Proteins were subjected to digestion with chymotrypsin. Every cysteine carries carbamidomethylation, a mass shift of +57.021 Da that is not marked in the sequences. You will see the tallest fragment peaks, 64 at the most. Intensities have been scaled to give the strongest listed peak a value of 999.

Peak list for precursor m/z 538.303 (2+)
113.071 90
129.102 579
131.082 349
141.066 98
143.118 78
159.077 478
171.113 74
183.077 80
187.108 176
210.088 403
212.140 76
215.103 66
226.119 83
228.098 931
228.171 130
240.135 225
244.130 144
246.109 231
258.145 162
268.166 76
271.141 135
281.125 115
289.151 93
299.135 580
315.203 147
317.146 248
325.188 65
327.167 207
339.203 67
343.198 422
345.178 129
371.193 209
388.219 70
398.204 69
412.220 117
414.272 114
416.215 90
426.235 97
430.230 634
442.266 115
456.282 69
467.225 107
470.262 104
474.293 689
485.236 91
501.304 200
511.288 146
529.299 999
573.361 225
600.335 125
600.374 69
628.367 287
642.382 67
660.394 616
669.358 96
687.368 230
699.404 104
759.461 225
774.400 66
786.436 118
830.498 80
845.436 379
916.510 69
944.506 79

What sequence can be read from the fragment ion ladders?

The precursor ion (m/z 538.303, charge 2+) has a neutral mass of 1074.591 Da.

y series, C-terminal residue first, counted from water plus a proton (19.018):
y ion 474.293: +455.275 = an open gap
y ion 573.361: +99.068 = V
y ion 660.394: +87.033 = S
y ion 759.461: +99.067 = V
y ion 830.498: +71.037 = A
The gap from the last y ion to the whole peptide (MH+) is 245.10, which corresponds to perhaps M + N (order unknown)

The b ions, taken from the N-terminus, build up from a proton (1.007):
b2 159.077: +158.070 = perhaps A + S, or G + T (order unknown)
b3 246.109: +87.032 = S
b4 317.146: +71.037 = A
b5 416.215: +99.069 = V
b ion 845.436: +429.221 = an open gap
b ion 944.506: +99.070 = V
From the final b ion to the full peptide (MH+, water subtracted): 113.08 = L/I

Between the cleavages of b 845.436 and y 474.293, by the precursor mass: 243.12 = perhaps D + K, or R + S (order unknown)

That gives <158.070>SAVSV<243.12>VL; these steps do not settle the rest. L = Leu or Ile.

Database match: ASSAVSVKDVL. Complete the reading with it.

- AS: calculated 158.069, observed 158.070
- KD: calculated 243.122, observed 243.12
Calculated mass 1074.592 Da; observed 1074.591 Da.

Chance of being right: 99%
Fragment assignments:
m/z 529.299: p-H2O²⁺
m/z 228.098: b3-H2O
m/z 474.293: y4
m/z 430.230: internal SVKD
m/z 660.394: y6
m/z 299.135: b4-H2O
m/z 159.077: b2
m/z 343.198: internal VKD
m/z 845.436: b9
m/z 131.082: a2
m/z 317.146: b4
m/z 246.109: b3
m/z 759.461: y7
m/z 573.361: y5
m/z 240.135: internal SAV-H2O
m/z 187.108: internal VS
m/z 258.145: internal SAV
m/z 315.203: internal SVK
m/z 244.130: internal KD
m/z 228.171: internal VK
m/z 345.178: internal SSAV
m/z 442.266: internal VKDV
m/z 414.272: internal VSVK
m/z 141.066: b2-H2O
m/z 289.151: a4
m/z 485.236: b6-H2O
m/z 416.215: b5
m/z 830.498: y8
m/z 944.506: b10
m/z 143.118: internal AV-CO
m/z 171.113: internal AV
m/z 388.219: a5
m/z 916.510: a10
m/z 398.204: b5-H2O
m/z 456.282: y4-H2O
m/z 642.382: y6-H2O
m/z 215.103: internal DV